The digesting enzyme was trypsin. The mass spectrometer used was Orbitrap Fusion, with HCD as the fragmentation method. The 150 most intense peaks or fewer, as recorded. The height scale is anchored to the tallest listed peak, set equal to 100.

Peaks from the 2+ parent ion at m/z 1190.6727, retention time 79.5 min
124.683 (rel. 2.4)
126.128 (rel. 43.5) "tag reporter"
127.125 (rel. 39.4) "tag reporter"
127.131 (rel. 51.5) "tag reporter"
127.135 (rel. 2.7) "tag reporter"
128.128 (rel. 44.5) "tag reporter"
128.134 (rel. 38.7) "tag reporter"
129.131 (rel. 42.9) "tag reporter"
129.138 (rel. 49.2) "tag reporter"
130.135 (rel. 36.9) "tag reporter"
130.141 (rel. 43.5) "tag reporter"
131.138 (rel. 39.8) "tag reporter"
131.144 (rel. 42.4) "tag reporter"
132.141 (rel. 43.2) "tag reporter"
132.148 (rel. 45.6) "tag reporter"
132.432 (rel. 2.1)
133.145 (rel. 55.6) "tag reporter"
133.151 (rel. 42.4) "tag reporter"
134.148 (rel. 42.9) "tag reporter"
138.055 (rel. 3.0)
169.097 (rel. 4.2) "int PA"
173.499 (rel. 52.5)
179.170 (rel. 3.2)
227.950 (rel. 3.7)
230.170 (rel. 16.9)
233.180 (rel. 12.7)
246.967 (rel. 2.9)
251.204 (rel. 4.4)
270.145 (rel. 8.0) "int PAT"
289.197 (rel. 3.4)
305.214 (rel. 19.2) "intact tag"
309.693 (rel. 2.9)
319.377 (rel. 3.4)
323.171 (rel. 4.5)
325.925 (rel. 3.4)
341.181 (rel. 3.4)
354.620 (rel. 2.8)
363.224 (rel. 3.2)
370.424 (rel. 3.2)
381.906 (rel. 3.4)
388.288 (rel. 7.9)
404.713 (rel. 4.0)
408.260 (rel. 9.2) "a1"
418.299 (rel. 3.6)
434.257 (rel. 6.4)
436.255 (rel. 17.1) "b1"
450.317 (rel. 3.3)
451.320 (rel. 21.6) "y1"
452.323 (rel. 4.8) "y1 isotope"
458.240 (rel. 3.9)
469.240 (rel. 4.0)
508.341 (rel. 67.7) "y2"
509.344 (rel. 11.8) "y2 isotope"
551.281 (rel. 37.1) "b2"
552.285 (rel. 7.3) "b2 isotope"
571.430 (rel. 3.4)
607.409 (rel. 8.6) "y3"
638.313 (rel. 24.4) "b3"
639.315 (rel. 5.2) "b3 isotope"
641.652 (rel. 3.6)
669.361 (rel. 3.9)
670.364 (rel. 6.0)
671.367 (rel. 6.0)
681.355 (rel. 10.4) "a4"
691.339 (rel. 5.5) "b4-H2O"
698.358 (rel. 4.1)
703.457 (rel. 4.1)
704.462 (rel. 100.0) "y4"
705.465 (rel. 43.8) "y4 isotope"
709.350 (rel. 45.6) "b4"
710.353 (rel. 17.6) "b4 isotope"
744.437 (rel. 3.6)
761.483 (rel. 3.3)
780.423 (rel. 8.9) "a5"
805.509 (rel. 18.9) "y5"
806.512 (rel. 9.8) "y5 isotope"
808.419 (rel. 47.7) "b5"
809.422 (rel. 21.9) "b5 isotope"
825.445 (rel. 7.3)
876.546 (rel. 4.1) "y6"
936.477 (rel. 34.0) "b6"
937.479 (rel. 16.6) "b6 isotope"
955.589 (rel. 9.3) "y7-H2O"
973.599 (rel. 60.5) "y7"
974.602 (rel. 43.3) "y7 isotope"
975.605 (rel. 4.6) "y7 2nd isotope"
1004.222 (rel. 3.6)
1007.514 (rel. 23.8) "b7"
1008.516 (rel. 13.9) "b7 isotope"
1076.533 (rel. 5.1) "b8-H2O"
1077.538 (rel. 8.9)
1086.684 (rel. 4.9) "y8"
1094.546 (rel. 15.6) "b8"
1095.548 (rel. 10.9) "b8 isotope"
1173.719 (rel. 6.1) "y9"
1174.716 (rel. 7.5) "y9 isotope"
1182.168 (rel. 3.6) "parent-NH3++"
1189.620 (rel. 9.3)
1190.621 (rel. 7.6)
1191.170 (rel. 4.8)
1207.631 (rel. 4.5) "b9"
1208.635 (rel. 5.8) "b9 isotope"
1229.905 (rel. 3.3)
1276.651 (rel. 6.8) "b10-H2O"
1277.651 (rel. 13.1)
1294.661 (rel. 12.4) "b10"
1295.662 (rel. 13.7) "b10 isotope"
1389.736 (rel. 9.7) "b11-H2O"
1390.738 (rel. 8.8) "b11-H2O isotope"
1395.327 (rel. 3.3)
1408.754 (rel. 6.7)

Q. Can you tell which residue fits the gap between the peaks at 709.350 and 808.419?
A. Difference 99.069, in line with valine (V) (residue mass 99.068).

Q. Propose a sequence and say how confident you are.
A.
- (tmtpro)-MDSAVQASLSLPATPVGK(tmtpro), 99%